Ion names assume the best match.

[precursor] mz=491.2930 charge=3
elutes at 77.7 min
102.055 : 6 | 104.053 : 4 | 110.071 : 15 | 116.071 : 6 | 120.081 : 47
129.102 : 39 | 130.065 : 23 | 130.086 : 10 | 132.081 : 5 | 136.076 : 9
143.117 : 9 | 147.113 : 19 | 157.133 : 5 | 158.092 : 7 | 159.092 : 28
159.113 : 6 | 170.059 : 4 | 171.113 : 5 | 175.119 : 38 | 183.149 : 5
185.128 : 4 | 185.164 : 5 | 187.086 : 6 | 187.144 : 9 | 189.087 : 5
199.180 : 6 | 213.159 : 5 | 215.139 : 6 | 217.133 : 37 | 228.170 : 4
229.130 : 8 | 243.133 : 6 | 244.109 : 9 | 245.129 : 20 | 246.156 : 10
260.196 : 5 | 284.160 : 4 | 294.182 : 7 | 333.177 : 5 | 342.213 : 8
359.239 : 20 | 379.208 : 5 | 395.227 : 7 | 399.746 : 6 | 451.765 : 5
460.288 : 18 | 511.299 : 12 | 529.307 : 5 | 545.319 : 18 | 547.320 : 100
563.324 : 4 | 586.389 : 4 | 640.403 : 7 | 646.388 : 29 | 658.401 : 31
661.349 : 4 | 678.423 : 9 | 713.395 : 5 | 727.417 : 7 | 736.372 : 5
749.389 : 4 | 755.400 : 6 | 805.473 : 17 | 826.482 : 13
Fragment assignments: 175.119 is y1, 246.156 is y2, 359.239 is y3, 460.288 is y4, 547.320 is y5, 646.388 is y6, 228.170 is b2, 640.403 is b6, 826.482 is b7, 158.092 is y1-NH3, 229.130 is y2-NH3, 342.213 is y3-NH3, 529.307 is y5-H2O, 102.055 is imm E, 159.092 is imm W
ID: VKELLGWVSTLAR, probability 0.98
PTMs: none
Theoretical neutral mass: 1470.8558 Da
Matched intensity: 38%
Bonds covered: 8 of 12
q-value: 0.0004
Protein: Microtubule-actin cross-linking factor 1, isoforms 1/2/3/4/5 (MACF1, Q9UPN3)
Protein's organism: Homo sapiens

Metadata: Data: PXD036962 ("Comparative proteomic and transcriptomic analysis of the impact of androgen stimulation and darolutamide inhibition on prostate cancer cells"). The sample is from Homo sapiens. The sample: strain: VCaP; material: prostate cancer cell line. The protease used was trypsin. Fragmentation was carried out by HCD, with Q Exactive Plus as the instrument.